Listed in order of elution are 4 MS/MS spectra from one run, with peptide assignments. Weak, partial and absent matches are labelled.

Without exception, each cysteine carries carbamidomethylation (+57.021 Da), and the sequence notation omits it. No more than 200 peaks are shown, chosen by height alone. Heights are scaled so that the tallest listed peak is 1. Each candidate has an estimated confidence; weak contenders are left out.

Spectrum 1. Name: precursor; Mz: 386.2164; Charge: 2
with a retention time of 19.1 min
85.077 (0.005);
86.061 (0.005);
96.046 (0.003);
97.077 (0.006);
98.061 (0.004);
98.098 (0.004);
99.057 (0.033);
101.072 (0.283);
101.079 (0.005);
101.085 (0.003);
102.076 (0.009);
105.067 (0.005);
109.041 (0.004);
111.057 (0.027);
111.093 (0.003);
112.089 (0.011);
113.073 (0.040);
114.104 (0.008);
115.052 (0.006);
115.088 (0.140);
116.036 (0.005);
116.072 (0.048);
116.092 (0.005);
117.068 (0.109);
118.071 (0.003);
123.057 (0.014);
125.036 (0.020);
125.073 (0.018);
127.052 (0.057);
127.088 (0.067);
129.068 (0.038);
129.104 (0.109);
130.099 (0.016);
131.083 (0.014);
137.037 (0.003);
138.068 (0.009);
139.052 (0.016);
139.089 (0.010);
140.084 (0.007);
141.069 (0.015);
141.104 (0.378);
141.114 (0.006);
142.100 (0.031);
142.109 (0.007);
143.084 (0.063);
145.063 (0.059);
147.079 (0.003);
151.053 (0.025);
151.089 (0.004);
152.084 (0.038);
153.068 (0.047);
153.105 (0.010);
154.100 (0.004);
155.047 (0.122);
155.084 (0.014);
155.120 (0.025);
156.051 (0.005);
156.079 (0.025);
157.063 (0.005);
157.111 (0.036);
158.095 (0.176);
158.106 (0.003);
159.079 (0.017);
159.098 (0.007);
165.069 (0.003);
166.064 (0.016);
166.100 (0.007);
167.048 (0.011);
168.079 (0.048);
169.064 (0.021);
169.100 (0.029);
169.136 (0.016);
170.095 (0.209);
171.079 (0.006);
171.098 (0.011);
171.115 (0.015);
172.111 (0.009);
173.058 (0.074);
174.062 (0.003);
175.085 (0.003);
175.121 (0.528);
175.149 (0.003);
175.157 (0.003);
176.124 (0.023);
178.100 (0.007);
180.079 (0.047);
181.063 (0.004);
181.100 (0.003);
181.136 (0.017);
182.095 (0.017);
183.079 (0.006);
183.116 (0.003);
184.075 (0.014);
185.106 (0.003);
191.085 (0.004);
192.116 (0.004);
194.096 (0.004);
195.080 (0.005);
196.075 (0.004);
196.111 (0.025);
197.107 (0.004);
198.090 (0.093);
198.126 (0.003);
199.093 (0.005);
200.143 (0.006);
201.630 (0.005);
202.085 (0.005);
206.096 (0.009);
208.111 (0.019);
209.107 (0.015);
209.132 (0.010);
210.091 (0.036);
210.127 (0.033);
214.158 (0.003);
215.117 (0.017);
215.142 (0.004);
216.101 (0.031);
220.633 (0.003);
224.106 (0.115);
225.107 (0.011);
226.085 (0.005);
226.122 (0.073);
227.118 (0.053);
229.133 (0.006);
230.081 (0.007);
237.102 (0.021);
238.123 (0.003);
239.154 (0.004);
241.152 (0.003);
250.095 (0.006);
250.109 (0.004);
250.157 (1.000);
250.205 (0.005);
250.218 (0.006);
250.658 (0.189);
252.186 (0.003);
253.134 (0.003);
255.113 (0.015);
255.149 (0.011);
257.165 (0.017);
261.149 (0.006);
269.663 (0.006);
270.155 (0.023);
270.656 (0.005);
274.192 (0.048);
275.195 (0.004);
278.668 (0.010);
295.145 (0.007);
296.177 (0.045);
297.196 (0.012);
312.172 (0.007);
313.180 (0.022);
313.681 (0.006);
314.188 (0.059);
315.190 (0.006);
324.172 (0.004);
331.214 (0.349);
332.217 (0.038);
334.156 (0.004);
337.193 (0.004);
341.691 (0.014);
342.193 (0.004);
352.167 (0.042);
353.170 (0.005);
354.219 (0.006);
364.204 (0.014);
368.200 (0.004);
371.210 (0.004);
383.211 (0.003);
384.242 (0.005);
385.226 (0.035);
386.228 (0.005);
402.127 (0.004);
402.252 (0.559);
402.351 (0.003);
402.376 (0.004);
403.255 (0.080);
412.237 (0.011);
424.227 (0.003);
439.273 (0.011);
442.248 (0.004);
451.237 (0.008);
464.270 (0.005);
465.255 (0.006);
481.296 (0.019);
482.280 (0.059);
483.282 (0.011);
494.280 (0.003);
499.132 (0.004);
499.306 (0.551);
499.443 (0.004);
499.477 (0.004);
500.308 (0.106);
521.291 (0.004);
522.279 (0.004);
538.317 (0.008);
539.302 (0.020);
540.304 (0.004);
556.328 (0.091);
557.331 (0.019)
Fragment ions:
175.12	y1
331.21	y2
402.25	y3
499.31	y4
250.16	y4^2
556.33	y5
278.67	y5^2
159.08	b2
216.10	b3
158.10	y1-NH3
314.19	y2-NH3
384.24	y3-H2O
481.30	y4-H2O
482.28	y4-NH3
539.30	y5-NH3
270.16	y5-NH3^2
341.69	y7-H2O^2
198.09	b3-H2O
255.11	b4-H2O
352.17	b5-H2O
131.08	a2
159.10	y1-NH3 iso1
176.12	y1 iso1
199.09	b3-H2O iso1
250.66	y4^2 iso1
270.66	y5-NH3^2 iso1
315.19	y2-NH3 iso1
332.22	y2 iso1
342.19	y7-H2O^2 iso1
353.17	b5-H2O iso1
403.26	y3 iso1
483.28	y4-NH3 iso1
500.31	y4 iso1
540.30	y5-NH3 iso1
557.33	y5 iso1
Sequence: ASGGPARR 55%

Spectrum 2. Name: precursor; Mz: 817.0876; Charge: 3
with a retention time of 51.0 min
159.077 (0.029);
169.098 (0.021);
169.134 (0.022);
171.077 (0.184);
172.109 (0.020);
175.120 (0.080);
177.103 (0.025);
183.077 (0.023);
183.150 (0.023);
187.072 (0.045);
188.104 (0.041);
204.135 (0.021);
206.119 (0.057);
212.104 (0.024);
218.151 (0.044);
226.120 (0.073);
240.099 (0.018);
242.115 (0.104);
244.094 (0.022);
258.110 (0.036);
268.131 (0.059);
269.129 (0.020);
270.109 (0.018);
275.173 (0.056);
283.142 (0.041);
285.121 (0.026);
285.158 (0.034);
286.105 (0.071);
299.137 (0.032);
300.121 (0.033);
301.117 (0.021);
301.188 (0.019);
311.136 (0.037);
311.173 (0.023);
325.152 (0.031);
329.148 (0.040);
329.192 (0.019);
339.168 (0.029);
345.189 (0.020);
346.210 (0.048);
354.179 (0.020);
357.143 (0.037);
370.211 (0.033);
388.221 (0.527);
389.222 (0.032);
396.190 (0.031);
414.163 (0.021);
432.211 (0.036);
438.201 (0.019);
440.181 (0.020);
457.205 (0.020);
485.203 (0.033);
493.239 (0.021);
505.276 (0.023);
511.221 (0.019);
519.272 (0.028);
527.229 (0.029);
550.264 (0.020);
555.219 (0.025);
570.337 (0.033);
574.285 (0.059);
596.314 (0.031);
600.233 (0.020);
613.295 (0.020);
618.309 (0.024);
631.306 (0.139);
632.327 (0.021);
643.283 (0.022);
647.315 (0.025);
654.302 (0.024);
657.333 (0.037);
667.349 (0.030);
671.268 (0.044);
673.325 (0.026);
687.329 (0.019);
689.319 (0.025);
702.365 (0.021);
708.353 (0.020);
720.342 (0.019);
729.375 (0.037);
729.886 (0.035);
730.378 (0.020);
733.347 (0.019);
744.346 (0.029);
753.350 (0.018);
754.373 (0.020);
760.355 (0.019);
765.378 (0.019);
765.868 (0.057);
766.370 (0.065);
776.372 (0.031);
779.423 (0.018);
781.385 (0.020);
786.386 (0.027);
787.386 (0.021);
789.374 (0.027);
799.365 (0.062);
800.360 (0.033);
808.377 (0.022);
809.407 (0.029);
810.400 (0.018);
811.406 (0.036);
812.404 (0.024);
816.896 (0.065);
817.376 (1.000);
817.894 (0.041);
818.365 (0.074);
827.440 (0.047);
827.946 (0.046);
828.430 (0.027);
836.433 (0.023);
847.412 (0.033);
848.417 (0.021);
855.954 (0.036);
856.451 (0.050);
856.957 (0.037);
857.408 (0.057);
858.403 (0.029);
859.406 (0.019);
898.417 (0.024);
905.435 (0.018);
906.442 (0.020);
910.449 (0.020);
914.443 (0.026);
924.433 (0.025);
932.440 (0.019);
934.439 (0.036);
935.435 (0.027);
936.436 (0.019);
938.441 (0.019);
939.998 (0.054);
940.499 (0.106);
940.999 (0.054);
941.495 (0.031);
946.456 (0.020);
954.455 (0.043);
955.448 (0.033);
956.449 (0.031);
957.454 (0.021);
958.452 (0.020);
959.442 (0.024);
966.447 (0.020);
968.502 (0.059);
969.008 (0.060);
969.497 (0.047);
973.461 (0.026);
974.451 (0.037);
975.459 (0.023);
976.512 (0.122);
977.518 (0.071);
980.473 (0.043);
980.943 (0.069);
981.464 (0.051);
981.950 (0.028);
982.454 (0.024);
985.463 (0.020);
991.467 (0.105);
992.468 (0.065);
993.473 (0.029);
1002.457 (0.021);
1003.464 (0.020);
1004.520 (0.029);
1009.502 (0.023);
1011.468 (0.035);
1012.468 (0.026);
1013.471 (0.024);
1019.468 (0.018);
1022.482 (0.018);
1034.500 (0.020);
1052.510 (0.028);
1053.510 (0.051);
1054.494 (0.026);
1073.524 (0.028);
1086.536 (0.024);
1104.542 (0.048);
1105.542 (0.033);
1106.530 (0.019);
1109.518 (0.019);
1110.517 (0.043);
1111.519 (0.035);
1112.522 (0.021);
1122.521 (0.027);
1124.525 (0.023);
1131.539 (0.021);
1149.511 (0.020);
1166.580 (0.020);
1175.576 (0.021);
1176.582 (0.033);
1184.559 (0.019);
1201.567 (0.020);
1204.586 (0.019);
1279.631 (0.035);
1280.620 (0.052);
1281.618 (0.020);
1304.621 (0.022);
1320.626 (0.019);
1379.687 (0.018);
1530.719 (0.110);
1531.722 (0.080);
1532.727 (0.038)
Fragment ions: no assignments
Sequence: none found

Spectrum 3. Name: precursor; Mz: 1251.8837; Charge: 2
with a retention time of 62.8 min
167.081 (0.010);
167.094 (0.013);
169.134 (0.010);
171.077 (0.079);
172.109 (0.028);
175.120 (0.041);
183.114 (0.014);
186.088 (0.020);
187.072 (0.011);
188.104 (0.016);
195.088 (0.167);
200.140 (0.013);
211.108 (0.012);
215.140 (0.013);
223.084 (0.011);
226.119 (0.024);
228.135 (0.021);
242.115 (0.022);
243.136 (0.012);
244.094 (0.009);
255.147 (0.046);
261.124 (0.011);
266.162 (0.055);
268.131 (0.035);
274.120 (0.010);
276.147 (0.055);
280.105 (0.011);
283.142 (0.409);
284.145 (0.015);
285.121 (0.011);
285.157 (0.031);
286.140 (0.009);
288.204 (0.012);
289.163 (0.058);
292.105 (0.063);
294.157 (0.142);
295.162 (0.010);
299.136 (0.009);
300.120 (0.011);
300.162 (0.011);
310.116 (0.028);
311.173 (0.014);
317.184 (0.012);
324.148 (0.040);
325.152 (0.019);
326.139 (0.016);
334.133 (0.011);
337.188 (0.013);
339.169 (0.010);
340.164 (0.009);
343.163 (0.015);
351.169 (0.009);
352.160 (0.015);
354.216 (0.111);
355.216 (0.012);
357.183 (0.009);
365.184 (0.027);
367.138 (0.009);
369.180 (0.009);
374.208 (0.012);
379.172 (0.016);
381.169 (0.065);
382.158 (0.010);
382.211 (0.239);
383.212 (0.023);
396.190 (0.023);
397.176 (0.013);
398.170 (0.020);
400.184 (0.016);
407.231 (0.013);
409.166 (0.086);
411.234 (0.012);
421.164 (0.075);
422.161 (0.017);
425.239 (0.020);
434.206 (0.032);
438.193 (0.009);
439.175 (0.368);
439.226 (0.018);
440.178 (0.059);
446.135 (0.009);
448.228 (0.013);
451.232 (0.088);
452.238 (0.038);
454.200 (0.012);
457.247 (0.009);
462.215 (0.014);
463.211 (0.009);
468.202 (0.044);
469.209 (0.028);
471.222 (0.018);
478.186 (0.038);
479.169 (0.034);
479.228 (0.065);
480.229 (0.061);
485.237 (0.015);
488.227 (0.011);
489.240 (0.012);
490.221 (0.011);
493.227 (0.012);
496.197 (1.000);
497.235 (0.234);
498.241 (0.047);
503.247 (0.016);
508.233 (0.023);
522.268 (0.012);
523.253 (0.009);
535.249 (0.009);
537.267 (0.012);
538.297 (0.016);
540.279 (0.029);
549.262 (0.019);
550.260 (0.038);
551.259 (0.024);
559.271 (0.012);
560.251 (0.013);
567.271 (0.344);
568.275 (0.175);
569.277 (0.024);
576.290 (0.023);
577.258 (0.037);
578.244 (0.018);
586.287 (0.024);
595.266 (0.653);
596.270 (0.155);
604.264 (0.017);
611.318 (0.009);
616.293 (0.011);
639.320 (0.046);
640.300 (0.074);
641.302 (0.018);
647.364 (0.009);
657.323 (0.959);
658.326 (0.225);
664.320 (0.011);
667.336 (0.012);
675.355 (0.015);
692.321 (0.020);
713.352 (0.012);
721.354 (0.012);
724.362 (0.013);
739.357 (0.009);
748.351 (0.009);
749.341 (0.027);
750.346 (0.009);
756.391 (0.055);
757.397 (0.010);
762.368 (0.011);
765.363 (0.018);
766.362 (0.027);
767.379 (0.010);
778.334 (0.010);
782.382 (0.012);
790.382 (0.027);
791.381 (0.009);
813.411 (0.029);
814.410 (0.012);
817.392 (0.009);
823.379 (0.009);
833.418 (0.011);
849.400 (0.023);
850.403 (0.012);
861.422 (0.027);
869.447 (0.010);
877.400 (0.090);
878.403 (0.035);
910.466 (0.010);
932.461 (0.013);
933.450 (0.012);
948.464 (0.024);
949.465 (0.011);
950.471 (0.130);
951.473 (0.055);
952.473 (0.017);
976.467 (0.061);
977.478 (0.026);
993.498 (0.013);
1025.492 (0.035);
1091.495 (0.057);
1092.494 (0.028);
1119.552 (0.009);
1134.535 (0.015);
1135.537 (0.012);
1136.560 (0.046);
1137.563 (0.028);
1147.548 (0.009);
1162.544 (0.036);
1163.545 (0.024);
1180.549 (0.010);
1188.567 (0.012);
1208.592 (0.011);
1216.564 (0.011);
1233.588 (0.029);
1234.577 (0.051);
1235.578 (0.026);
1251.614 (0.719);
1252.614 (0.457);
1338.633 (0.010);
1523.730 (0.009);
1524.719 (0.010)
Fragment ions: no assignments
Sequence: unassigned

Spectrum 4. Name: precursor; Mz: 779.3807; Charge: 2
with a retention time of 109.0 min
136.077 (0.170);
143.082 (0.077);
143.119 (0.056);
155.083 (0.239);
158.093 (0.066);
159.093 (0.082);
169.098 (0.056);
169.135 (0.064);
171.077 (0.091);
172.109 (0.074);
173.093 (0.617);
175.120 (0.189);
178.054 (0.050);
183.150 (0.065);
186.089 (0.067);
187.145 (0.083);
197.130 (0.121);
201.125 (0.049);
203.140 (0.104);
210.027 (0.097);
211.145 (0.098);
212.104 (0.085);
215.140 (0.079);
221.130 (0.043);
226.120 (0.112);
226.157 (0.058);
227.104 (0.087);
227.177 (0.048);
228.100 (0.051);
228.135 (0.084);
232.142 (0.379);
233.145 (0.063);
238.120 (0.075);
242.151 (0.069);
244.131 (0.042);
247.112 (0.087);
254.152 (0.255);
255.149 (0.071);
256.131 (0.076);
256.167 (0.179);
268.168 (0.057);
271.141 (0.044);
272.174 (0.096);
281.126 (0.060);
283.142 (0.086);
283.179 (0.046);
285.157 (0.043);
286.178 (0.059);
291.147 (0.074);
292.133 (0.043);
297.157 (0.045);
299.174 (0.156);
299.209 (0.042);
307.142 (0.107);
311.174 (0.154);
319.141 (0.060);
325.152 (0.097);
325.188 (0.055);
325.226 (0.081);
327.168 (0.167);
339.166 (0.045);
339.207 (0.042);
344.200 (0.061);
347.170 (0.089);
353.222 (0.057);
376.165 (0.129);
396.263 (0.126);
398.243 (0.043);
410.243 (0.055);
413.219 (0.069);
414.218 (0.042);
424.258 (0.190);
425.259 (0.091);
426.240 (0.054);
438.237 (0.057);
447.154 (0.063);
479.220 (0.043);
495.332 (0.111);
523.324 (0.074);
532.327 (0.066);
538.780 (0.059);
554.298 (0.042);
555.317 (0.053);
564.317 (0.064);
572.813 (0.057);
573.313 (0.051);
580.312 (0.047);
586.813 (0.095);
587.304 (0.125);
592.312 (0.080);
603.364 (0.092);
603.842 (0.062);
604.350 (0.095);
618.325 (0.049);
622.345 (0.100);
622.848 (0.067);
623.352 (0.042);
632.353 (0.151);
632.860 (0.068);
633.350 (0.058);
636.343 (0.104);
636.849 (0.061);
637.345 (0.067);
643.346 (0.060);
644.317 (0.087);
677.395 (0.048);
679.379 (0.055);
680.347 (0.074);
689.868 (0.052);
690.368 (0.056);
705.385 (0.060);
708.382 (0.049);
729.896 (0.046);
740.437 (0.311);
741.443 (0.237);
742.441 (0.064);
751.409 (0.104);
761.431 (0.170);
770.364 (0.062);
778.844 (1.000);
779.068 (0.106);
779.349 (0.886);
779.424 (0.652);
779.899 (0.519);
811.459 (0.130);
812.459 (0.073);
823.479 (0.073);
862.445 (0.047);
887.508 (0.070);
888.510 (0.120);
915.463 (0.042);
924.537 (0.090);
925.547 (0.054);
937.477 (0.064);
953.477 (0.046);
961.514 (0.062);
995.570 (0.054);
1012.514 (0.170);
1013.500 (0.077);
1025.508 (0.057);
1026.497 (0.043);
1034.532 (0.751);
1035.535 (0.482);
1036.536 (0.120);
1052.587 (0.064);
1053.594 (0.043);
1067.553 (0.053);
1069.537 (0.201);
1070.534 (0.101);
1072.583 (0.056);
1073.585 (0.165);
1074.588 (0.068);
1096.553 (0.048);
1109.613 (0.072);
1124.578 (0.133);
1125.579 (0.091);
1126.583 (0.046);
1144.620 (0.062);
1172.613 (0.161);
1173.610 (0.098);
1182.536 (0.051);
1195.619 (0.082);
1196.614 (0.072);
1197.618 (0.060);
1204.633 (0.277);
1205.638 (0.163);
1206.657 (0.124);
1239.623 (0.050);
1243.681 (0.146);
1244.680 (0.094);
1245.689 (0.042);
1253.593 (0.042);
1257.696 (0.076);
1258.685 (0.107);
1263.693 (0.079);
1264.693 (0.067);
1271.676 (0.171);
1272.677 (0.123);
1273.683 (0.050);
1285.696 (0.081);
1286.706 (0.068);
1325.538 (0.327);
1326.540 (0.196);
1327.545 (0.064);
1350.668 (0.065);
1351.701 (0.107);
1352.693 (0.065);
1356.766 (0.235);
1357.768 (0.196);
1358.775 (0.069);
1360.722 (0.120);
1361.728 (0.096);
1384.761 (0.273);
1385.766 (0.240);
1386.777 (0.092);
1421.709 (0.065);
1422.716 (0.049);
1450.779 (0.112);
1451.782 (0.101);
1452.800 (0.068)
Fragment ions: no assignments
Sequence: no confident match

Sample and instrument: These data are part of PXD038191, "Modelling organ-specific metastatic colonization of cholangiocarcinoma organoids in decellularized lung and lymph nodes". Material from Homo sapiens was analysed. Experimental condition: material: decellularized lung tissue. Protease used: trypsin. Data were collected with HCD fragmentation on Orbitrap Fusion Lumos.